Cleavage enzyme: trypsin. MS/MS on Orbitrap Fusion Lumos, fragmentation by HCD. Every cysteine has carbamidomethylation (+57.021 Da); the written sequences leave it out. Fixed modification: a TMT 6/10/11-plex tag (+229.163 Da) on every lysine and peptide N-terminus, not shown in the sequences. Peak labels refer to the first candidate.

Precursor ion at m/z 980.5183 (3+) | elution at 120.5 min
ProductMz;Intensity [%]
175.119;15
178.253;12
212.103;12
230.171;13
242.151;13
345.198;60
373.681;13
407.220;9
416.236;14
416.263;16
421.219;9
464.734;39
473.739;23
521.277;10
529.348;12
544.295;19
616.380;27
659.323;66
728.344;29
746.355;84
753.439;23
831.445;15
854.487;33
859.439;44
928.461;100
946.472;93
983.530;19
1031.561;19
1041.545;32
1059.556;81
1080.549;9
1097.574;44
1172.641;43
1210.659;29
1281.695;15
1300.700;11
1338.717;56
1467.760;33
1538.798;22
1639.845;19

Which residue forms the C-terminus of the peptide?
Arginine (R).

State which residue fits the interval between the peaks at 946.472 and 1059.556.
Gap of 113.084 observed, consistent with residue mass 113.084 for leucine or isoleucine (L/I).

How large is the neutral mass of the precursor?
The expression (m/z − 1.00728) × 3 evaluates to 2938.533 Da.

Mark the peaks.
175.119 [y(1) +R], 416.263 [y(3) +LQ], 529.348 [y(4) +I], 616.380 [y(5) +S], 753.439 [y(6) +H], 854.487 [y(7) +T], 983.530 [y(8) +E], 1097.574 [y(9) +N], 1210.659 [y(10) +L], 1281.695 [y(11) +A], 1338.717 [y(12) +G], 1467.760 [y(13) +E], 1538.798 [y(14) +A], 1639.845 [y(15) +T], 345.198 [b(1) +N[Deamidated]], 416.236 [b(2) +A], 544.295 [b(3) +Q], 659.323 [b(4) +D], 746.355 [b(5) +S], 859.439 [b(6) +I], 946.472 [b(7) +S], 1059.556 [b(8) +L], 1172.641 [b(9) +I], 1300.700 [b(10) +Q], 1080.549 [y(9)-NH3], 728.344 [b(5)-H2O], 928.461 [b(7)-H2O], 1041.545 [b(8)-H2O], 831.445 [a(6)], 1031.561 [a(8)], 242.151 [IQ internal], 230.171 [tag ion]

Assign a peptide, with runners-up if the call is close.
N[Deamidated]AQDSISLIQTAEGALNETHSILQR
Confidence in the match: firm, 99%

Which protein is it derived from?
Flagellin (Dhaf_4189, B8FTV4), residues 65 to 89.

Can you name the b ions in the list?
b1, b2, b3, b4, b5, b6, b7, b8, b9 and b10.

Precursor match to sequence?
Theoretical m/z = 980.5139, thus error = +4.5 ppm.

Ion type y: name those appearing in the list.
y1, y3, y4, y5, y6, y7, y8, y9, y10, y11, y12, y13, y14 and y15.